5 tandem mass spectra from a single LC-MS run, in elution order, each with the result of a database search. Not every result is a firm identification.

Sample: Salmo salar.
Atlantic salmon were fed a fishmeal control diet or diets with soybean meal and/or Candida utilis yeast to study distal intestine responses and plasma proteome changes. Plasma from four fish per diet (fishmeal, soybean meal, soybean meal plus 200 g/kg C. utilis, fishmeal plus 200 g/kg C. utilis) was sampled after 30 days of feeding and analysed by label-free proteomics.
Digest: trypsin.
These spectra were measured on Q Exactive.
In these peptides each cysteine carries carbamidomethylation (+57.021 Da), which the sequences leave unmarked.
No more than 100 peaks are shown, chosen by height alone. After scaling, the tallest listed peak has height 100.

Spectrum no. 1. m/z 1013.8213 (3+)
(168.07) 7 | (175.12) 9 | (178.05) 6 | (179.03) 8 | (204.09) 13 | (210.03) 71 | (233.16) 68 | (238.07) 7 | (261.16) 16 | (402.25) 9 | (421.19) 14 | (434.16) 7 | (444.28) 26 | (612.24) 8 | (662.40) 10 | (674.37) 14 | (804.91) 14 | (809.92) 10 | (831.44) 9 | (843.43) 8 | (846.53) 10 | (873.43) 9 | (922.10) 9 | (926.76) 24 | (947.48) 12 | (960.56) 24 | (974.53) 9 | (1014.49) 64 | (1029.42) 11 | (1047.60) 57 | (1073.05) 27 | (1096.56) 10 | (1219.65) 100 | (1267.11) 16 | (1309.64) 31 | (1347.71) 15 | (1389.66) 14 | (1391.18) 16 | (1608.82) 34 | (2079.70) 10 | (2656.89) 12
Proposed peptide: FLCSGGSADHIDAVTCKGDSGGALFLLNR selected as M+1
Confidence: probable, 90%
Explained intensity: 52%
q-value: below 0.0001
Protein: C3/C5 convertase (si:ch1073-280e3.1, A0A1S3NRD5)
Order not fixed by the main ion series: F1-L2, S4-I11, D12-V14, T15-C16, G18-D19, A23-L24, F25-L26, L27-N28
Interpreted peaks: 175.12 y1, 402.25 y3, 662.40 y5, 846.53 y7, 960.56 y9, 1047.60 y10, 1219.65 y12, 674.37 y13^2, 1608.82 y15, 804.91 y15^2, 947.48 y18^2, 1309.64 y26^2, 873.43 y26^3, 1389.66 y27^2, 261.16 b2, 421.19 b3, 233.16 a2

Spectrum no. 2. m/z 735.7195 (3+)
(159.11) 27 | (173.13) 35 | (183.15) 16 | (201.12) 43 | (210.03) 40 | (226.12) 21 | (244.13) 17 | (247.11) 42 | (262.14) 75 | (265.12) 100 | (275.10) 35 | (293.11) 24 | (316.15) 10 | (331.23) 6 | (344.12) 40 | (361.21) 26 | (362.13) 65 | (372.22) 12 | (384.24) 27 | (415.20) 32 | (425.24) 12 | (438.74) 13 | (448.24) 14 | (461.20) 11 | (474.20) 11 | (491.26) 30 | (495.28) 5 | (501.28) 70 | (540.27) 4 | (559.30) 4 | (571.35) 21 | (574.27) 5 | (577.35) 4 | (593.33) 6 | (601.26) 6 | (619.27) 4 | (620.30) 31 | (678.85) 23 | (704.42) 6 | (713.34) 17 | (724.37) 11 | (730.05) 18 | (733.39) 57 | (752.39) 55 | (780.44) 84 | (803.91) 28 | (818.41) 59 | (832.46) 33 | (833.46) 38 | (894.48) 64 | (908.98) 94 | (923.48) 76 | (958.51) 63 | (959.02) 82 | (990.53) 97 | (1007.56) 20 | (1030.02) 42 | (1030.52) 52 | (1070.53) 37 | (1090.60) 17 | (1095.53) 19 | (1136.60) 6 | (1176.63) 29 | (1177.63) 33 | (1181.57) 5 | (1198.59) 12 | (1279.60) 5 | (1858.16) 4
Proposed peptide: none found

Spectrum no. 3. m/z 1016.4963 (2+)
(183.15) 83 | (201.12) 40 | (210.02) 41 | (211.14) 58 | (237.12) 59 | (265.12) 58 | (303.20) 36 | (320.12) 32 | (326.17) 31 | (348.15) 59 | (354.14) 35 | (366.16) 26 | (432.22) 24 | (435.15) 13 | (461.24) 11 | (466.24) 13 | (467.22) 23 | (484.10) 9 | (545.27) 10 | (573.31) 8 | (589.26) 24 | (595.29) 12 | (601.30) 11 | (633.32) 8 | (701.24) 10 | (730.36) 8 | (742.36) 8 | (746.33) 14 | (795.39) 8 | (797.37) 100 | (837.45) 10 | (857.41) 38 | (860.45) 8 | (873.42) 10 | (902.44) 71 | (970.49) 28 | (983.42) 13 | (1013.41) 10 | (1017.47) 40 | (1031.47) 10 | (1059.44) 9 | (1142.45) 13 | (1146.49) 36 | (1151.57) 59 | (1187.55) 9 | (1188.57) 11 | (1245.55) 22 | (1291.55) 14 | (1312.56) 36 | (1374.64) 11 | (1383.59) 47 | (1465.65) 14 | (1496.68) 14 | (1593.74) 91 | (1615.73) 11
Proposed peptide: EVPLPIAGIEAGMCGPDGVK with a sodium ion in place of a proton (+21.982 Da); the site is not settled
Confidence: possible, 40%
Interpreted peaks: 303.20 y3, 1013.41 y10, 1142.45 y11, 1312.56 y13, 1383.59 y14, 1496.68 y15, 1593.74 y16, 797.37 y16^2, 902.44 y18^2, 326.17 b3, 201.12 a2

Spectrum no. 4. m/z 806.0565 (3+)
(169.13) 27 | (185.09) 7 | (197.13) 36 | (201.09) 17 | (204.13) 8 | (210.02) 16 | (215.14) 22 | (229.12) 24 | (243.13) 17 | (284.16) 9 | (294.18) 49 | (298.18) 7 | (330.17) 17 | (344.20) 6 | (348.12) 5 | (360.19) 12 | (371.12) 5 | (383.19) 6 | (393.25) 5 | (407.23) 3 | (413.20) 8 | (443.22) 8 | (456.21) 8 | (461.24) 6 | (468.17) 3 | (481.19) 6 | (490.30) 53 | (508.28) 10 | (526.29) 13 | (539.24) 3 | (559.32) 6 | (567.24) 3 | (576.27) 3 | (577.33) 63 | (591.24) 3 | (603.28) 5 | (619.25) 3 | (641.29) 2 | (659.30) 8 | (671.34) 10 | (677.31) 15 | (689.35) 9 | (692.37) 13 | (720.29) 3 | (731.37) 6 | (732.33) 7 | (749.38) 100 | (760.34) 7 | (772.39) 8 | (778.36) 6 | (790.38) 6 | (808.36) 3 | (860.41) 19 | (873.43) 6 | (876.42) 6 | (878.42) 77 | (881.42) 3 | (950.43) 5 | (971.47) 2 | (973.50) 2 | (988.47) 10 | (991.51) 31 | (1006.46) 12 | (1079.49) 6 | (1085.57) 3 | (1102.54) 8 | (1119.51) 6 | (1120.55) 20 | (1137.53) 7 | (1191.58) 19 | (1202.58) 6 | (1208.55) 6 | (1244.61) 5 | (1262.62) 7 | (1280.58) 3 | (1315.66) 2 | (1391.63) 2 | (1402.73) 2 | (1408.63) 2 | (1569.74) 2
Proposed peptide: IDTPVYTTDM(+15.99)AAELEGDSPVFK selected as M+1
Confidence: probable, 90%
Explained intensity: 76%
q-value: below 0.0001
Order not fixed by the main ion series: I1-D2, P4-V5, T7-D9, G16-D17, F21-K22
Interpreted peaks: 294.18 y2, 393.25 y3, 197.13 y3^2, 490.30 y4, 577.33 y5, 749.38 y7, 878.42 y8, 991.51 y9, 1120.55 y10, 1191.58 y11, 1262.62 y12, 229.12 b2, 330.17 b3, 526.29 b5, 689.35 b6, 1006.46 b9, 559.32 y5-H2O, 731.37 y7-H2O, 860.41 y8-H2O, 973.50 y9-H2O, 1102.54 y10-H2O, 1244.61 y12-H2O, 671.34 b6-H2O, 772.39 b7-H2O, 873.43 b8-H2O, 988.47 b9-H2O, 185.09 int. SP, 201.09 int. AE, 215.14 int. EL-CO, 243.13 int. EL, 284.16 int. SPV, 298.18 int. TPV, 344.20 int. PVF, 360.19 int. PVY, 413.20 int. DTPV, 461.24 int. TPVY, 481.19 int. YTTD, 677.31 int. PVYTTD

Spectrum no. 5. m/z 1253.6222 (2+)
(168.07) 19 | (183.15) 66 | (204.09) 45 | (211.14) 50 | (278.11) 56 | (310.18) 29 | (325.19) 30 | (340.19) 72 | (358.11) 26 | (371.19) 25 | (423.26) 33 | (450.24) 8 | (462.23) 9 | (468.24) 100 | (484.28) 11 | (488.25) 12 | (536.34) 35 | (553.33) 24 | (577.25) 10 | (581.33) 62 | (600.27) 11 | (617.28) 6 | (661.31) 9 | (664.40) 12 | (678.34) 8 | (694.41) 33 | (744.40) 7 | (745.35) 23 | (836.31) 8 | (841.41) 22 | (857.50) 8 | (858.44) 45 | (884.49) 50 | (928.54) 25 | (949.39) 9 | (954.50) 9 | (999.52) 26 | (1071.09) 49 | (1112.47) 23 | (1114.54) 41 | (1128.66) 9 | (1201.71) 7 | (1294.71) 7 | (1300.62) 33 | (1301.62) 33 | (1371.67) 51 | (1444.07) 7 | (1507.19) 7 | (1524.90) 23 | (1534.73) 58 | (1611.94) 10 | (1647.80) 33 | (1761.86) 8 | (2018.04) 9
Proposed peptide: YNPLEQLIYAWDDGYQILYK selected as M+1
Confidence: confident, 99%
Explained intensity: 75%
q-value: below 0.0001
Protein: Olfactomedin-like protein 3A (olfml3b, A0A1S3LAK8)
Order not fixed by the main ion series: Y1-N2, P3-L4, G14-Y15, Y19-K20
Interpreted peaks: 310.18 y2, 423.26 y3, 536.34 y4, 664.40 y5, 884.49 y7, 999.52 y8, 1114.54 y9, 1300.62 y10, 1371.67 y11, 1534.73 y12, 1647.80 y13, 278.11 b2, 488.25 b4, 617.28 b5, 745.35 b6, 858.44 b7, 600.27 b5-NH3, 841.41 b7-NH3, 954.50 b8-NH3, 183.15 int. PL-CO, 211.14 int. PL, 325.19 int. NPL, 340.19 int. PLE, 371.19 int. LEQ, 462.23 int. GYQI, 468.24 int. PLEQ, 484.28 int. LEQL, 581.33 int. PLEQL, 694.41 int. PLEQLI, 1301.62 y10 13C